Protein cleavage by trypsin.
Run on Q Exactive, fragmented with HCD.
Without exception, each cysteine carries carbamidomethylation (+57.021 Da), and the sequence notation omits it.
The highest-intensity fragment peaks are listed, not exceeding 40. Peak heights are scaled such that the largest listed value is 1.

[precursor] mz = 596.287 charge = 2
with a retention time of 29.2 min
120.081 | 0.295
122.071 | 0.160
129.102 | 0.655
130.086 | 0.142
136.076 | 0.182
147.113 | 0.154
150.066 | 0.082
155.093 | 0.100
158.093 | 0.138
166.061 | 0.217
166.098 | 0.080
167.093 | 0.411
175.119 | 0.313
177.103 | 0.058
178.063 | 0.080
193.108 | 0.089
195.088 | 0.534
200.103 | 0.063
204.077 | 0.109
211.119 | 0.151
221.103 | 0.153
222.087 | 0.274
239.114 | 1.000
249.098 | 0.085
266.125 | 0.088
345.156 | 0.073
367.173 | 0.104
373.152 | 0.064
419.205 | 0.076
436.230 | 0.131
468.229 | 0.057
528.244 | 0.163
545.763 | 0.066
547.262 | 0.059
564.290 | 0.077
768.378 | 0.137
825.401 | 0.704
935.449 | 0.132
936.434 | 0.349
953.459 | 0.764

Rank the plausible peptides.
THQGGFQGGFR, confident

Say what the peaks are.
ion	m/z
imm(F)	120.081
y1-NH3	158.093
y1	175.119
a2	211.119
b2-H2O	221.103
b2	239.114
internal HQ	266.125
b3	367.173
y4-NH3	419.205
y4	436.230
y10++	545.763
y5-NH3	547.262
y5	564.290
y7	768.378
y8	825.401
y9-NH3	936.434
y9	953.459